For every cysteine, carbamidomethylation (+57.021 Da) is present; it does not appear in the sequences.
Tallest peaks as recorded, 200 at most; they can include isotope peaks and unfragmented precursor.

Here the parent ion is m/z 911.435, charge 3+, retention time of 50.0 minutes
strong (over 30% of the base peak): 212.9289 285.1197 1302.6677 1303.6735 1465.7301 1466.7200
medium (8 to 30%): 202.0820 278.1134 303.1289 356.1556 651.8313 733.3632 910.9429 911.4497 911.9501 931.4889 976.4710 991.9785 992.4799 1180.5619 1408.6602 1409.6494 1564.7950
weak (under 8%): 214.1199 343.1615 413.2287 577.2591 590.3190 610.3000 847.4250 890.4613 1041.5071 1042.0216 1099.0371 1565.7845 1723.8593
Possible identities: {"SNTAYNVEMSAVYPTKEQESTVQR": "90%"}
Monoisotopic mass: 2731.2759 Da
Explained intensity: 62%
Bonds covered: 10 of 23
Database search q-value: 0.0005
Protein: PDZ domain-containing protein (DPMN_000732, A0A9D4MK47)
Residues: 138-161
Organism: Dreissena polymorpha
Observed mass: 2731.283 Da
Fragment matches:
y5 590.3190
y7 847.4250
y8 976.4710
y11 1302.6677
y11^2 651.8313
y12 1465.7301
y12^2 733.3632
y13 1564.7950
y17^2 991.9785
y18^2 1041.5071
b2 202.0820
b3 303.1289
b3-H2O 285.1197
b4-H2O 356.1556
internal NV 214.1199
internal YN 278.1134
internal NVE 343.1615
y17^2+i 992.4799
y11+i 1303.6735

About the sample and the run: In terms of species, the sample is from Dreissena polymorpha. Protein cleavage by trypsin. Tandem mass spectra were obtained on Q Exactive HF.